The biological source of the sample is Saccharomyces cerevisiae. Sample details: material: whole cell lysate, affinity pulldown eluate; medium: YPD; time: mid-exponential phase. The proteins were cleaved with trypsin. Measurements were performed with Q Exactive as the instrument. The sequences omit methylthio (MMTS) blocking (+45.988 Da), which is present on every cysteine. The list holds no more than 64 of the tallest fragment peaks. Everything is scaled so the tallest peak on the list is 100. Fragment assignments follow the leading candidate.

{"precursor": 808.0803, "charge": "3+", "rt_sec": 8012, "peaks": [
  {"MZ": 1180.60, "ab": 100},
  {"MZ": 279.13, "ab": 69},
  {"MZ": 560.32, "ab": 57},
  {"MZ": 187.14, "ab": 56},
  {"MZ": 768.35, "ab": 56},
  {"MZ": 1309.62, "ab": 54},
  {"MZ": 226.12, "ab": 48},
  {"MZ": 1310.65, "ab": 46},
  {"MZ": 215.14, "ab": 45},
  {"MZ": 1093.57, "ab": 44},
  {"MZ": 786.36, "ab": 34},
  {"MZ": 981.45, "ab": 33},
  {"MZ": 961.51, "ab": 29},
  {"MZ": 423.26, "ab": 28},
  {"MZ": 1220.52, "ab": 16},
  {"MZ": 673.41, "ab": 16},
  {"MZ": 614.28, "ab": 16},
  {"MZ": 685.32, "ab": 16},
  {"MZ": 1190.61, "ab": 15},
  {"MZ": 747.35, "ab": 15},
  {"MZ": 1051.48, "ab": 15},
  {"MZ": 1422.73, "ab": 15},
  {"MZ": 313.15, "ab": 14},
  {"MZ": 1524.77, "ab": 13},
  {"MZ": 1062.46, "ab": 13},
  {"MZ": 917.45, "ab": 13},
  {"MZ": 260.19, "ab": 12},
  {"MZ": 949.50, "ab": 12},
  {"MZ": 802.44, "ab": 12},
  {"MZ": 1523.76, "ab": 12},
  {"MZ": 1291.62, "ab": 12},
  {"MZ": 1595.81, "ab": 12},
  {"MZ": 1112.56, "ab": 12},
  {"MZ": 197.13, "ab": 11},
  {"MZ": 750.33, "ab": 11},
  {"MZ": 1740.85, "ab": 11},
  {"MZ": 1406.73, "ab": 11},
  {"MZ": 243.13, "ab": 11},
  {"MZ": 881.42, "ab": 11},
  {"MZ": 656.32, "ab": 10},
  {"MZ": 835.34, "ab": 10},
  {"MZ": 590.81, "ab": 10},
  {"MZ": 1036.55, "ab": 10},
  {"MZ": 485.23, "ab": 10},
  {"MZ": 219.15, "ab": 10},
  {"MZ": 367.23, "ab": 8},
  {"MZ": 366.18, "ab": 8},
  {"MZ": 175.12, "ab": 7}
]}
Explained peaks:
  1180.60 y10+
  560.32 y4+
  187.14 a2+
  1309.62 y11+
  226.12 int(PQ)
  215.14 b2+
  1093.57 y9+
  423.26 y3+
  673.41 y5+
  1422.73 y12+
  313.15 int(PQS)
  1524.77 y13+ iso1
  260.19 y2+
  949.50 y7+
  802.44 y6+
  1523.76 y13+
  1291.62 y11-H2O+
  197.13 b2-H2O+
  243.13 int(LE)
  881.42 b9-H2O+
  590.81 y10++
  1036.55 y8+
  485.23 int(PQSAT)
Candidate sequences:
#1 LTPQSATEATLESGSFEIHYLK [90%]
Mods: none; Error: +5.2 ppm; Bond coverage: 13 of 21; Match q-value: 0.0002; Organism: Saccharomyces cerevisiae; Measured neutral mass: 2421.219 Da; Order not shown by the fragments: L1-T2, P3-A9, L21-K22